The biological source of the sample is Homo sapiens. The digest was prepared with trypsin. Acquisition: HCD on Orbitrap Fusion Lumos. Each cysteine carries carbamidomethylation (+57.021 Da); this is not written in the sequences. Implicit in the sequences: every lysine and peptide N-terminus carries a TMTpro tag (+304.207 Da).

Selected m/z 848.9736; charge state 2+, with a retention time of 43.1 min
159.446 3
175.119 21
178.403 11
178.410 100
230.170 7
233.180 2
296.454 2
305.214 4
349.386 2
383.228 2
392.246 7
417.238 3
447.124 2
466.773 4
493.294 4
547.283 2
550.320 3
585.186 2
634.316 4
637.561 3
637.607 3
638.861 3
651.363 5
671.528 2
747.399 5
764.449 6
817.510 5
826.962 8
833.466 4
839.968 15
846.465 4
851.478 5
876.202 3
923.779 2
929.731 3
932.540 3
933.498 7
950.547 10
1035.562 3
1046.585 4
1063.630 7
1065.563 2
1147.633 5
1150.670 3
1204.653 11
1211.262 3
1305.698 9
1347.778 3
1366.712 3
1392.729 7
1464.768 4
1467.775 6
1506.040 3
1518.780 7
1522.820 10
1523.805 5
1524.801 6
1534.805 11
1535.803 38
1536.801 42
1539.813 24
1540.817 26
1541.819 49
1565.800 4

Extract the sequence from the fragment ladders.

The precursor at m/z 848.9736, charge 2+, has a neutral mass of 1695.933 Da.

Beginning at water plus a proton (19.018), read the y ions from the C-terminus:
y1 175.119: +156.101 = R
y? 547.283: +372.164 = tentatively W + W
y? 634.316: +87.033 = S
y? 747.399: +113.083 = L/I
y? 846.465: +99.066 = V
y? 933.498: +87.033 = S
y? 1046.585: +113.087 = L/I
y? 1147.633: +101.048 = T
y? 1204.653: +57.020 = G
y? 1305.698: +101.045 = T
From the final y ion to the whole peptide (MH+): 391.24 = S with the terminal +304.21

b series, reading in from the N-terminus, initial value a proton (1.007):
b1 392.246: +391.239 = S with the terminal +304.21
b2 493.294: +101.048 = T
b3 550.320: +57.026 = G
b4 651.363: +101.043 = T
b5 764.449: +113.086 = L/I
b6 851.478: +87.029 = S
b7 950.547: +99.069 = V
b8 1063.630: +113.083 = L/I
b9 1150.670: +87.040 = S
b? 1522.820: +372.150 = tentatively W + W
Last b -> MH+ - H2O (whole peptide): 156.11 = R

What the steps support is STGTLSVLS<372.150>R; they leave the rest open. Each L may be isoleucine.

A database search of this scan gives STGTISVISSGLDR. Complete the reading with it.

Gap 372.150 -> SGLD (372.164)
Total: 1695.933 Da calculated, 1695.933 Da from the precursor.

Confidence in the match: near certain
Peak identities: 175.119 (y1), 305.214 (tag ion), 392.246 (b1), 493.294 (b2), 547.283 (y5), 550.320 (b3), 634.316 (y6), 651.363 (b4), 747.399 (y7), 764.449 (b5), 833.466 (b6-H2O), 839.968 (parent-H2O++), 846.465 (y8), 851.478 (b6), 932.540 (b7-H2O), 933.498 (y9), 950.547 (b7), 1046.585 (y10), 1063.630 (b8), 1147.633 (y11), 1150.670 (b9), 1204.653 (y12), 1305.698 (y13), 1522.820 (b13)